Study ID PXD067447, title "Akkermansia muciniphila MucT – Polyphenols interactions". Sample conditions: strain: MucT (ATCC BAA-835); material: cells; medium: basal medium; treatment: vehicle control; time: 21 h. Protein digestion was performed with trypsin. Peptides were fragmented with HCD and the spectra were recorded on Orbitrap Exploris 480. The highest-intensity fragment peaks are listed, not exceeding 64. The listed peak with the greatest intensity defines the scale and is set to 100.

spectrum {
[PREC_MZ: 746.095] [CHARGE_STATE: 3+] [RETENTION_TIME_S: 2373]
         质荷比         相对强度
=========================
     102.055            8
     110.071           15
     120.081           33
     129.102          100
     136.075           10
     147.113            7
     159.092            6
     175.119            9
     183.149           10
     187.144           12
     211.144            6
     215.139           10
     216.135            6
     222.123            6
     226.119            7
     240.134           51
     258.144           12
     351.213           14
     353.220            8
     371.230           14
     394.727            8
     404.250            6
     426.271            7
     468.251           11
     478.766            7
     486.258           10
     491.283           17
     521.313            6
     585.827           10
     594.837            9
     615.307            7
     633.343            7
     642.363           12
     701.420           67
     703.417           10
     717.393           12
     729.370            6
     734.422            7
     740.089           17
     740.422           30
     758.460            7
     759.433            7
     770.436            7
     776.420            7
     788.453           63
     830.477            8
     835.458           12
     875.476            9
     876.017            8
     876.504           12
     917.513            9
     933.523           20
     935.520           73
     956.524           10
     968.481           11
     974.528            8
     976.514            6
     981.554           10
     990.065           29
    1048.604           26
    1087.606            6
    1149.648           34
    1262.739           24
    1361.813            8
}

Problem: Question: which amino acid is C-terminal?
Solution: Lysine, symbol K.

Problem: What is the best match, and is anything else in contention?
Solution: EKLDFNKVLTLFSPISKEK, 99%

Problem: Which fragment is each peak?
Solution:
a1 102.055
F immonium 120.081
y1-H2O 129.102
y1 147.113
internal-PI-CO 183.149
internal-LT-CO 187.144
internal-PI 211.144
internal-LT 215.139
internal-SK 216.135
b2-H2O 240.134
b2 258.144
y6++ 351.213
b3-H2O 353.220
b3 371.230
y7++ 394.727
y3 404.250
internal-PISK 426.271
b4-H2O 468.251
b8-H2O++ 478.766
b4 486.258
y4 491.283
b10-H2O++ 585.827
b10++ 594.837
b5-H2O 615.307
y6 701.420
precursor-H2O+++ 740.089
precursor-NH3+++ 740.422
y7-H2O 770.436
y7 788.453
y15++ 876.017
y8-H2O 917.513
y16++ 933.523
y8 935.520
b8-H2O 956.524
b8 974.528
y17-NH3++ 981.554
y17++ 990.065
y9 1048.604
b9 1087.606
y10 1149.648
y11 1262.739
y12 1361.813

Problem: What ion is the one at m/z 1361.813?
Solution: That peak, m/z 1361.813, is y12: the last 12 residues (VLTLFSPISKEK), charge 1+.

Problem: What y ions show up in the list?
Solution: y1, y3, y4, y6, y7, y8, y9, y10, y11, y12, y15, y16 and y17.